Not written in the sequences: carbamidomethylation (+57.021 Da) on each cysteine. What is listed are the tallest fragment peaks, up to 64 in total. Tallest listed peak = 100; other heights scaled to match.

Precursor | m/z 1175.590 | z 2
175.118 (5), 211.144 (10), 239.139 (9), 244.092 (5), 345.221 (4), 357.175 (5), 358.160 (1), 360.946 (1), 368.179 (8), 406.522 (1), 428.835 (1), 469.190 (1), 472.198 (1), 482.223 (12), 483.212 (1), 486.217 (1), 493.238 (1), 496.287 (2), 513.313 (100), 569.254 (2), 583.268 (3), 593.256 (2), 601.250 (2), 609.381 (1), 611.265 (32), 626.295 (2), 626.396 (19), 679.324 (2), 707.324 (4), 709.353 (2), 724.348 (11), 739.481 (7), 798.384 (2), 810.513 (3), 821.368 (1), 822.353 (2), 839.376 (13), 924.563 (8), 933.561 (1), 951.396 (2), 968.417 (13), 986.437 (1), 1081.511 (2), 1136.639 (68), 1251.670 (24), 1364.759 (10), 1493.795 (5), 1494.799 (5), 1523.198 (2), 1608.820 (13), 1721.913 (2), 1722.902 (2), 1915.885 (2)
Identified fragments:
mz,ion
175.118,y1 +R
345.221,y3 +GL
513.313,y5 +PA
626.396,y6 +L
739.481,y7 +L
810.513,y8 +A
924.563,y9 +N
1136.639,y11 +PD
1251.670,y12 +D
1364.759,y13 +L
1493.795,y14 +E
1608.820,y15 +D
1721.913,y16 +L
986.437,b8
496.287,y5-17
239.139,b2-18
368.179,b3-18
482.223,b4-18
483.212,b4-17
611.265,b5-18
724.348,b6-18
839.376,b7-18
968.417,b8-18
1081.511,b9-18
211.144,internal LP
244.092,internal EN
357.175,internal LEN
358.160,internal ELD
486.217,internal LENE
1494.799,y14 isotope
1722.902,y16 isotope
Suggested sequence: [+42.0106]-TLENELDELDPDNALLPAGLR
Posterior probability: 0.99
Modifications: acetylation on the N-terminus | Intensity explained: 91% | Backbone bonds with an ion: 13 of 20 | Neutral mass: 2349.165 Da | Order taken from the database: T1-E5, P11-D12, P17-A18, G19-L20

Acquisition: Origin (species): Homo sapiens. The digesting enzyme was trypsin. The data were collected using HCD fragmentation.